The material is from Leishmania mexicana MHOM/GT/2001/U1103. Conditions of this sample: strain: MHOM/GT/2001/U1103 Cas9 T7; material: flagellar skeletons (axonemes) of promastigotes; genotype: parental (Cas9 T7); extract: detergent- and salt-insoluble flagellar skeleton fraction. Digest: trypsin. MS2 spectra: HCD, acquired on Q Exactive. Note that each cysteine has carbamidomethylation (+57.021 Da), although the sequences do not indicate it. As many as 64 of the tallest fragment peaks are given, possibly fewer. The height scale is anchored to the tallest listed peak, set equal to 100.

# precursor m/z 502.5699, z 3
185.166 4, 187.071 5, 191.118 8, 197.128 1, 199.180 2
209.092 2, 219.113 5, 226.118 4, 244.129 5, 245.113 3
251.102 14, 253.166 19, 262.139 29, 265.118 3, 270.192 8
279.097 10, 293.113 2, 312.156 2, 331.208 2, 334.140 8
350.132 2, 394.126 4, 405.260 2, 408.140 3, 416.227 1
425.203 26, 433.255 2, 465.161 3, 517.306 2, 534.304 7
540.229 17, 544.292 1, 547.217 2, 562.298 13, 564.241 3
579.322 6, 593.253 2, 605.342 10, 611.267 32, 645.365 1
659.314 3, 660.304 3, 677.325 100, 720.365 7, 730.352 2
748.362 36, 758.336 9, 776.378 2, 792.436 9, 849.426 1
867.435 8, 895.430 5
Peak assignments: 262.139 is y2 +DK; 425.203 is y3 +Y; 540.229 is y4 +D; 611.267 is y5 +A; 758.336 is y6 +F; 270.192 is b2 +LR; 433.255 is b3 +Y; 562.298 is b4 +E; 677.325 is b5 +D; 748.362 is b6 +A; 895.430 is b7 +F; 244.129 is y2-H2O; 245.113 is y2-NH3; 593.253 is y5-H2O; 253.166 is b2-NH3; 416.227 is b3-NH3; 544.292 is b4-H2O; 659.314 is b5-H2O; 660.304 is b5-NH3; 730.352 is b6-H2O; 405.260 is a3; 534.304 is a4; 720.365 is a6; 867.435 is a7; 187.071 is DA internal; 191.118 is AF-CO internal; 219.113 is AF internal; 251.102 is DY-CO internal; 265.118 is YE-CO internal; 279.097 is DY internal; 293.113 is YE internal; 334.140 is DAF internal; 350.132 is ADY internal; 394.126 is DYD internal; 408.140 is YED internal; 465.161 is ADYD internal; 564.241 is RYED internal
Ranked matches:
  LRYEDAFADYDK (confidence 0.99)
Mods: none | Molecular formula: C68H96N16O23 | Monoisotopic mass: 1504.6834 Da | Precursor error: +2.9 ppm | Intensity explained: 89% | Bond coverage: 9 of 11 | Taxon: Leishmania mexicana | Order taken from the database: L1-R2, D11-K12